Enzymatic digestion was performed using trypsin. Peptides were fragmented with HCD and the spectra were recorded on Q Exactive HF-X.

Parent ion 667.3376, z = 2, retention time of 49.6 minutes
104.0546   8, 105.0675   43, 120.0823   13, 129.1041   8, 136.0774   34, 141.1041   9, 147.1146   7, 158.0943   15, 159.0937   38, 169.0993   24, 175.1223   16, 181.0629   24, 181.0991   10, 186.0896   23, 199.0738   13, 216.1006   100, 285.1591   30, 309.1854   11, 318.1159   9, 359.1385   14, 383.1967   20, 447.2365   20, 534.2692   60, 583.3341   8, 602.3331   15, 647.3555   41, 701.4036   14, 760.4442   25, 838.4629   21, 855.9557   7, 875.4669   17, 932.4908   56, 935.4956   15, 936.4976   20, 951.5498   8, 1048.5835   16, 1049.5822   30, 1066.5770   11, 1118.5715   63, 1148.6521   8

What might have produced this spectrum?
1. SQWGDLLSGQSR (confidence 0.99)

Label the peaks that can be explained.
{"158.0943": "y1-NH3", "159.0937": "Imm-W", "175.1223": "y1", "186.0896": "GQ internal", "199.0738": "b2-NH3", "216.1006": "b2", "359.1385": "WGD internal", "447.2365": "y4", "534.2692": "y5", "647.3555": "y6", "760.4442": "y7", "875.4669": "y8", "932.4908": "y9", "1118.5715": "y10"}

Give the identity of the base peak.
m/z 216.1006 is assigned as b2, that is, the first 2 residues (SQ), charge 1+.

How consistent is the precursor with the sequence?
From the calculated m/z, 667.3284, an error of +13.8 ppm follows.